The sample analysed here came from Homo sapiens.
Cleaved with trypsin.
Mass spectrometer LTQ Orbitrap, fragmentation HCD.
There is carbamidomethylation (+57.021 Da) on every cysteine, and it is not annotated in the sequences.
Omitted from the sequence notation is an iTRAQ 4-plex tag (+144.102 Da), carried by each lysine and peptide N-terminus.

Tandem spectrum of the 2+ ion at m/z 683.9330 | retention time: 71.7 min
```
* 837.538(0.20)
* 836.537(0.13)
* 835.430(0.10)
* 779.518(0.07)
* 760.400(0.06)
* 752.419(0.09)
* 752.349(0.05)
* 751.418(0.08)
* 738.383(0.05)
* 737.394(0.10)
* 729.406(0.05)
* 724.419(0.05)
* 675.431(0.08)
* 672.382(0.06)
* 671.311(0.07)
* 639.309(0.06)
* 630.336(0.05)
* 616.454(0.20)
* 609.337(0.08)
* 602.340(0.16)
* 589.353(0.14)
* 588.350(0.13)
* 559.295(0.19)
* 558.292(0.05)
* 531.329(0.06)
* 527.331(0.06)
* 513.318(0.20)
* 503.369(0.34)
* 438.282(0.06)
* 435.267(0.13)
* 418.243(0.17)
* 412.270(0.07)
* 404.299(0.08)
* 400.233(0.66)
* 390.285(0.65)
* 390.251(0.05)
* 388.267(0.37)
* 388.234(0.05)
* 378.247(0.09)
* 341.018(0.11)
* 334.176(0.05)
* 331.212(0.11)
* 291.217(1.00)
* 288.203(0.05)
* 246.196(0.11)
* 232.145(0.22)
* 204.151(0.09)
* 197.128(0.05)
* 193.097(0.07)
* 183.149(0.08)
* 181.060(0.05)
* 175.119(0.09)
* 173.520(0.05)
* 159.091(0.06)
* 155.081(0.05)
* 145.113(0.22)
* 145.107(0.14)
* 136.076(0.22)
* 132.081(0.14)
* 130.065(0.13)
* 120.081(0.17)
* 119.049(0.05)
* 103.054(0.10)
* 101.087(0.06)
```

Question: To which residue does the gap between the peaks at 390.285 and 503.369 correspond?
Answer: Measured gap 113.084 versus residue mass 113.084: a match to leucine or isoleucine (L/I).

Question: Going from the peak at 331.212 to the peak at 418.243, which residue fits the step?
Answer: They sit 87.031 apart, and that matches serine (S) (residue mass 87.032).

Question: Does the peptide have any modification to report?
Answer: No modification to report.

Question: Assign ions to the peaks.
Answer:
- 136.076: imm Y
- 232.145: b1
- 291.217: y1
- 331.212: b2
- 334.176: internal-IGY
- 390.251: a3
- 390.285: y2
- 400.233: b3-H2O
- 418.243: b3
- 503.369: y3
- 513.318: b4-H2O
- 531.329: b4
- 588.350: b5
- 616.454: y4
- 751.418: b6
- 779.518: y5
- 836.537: y6

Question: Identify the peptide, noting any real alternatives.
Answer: SVSIGYLLVK (99%)

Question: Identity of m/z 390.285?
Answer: What appears at m/z 390.285 is y2, namely the last 2 residues (VK), charge 1+.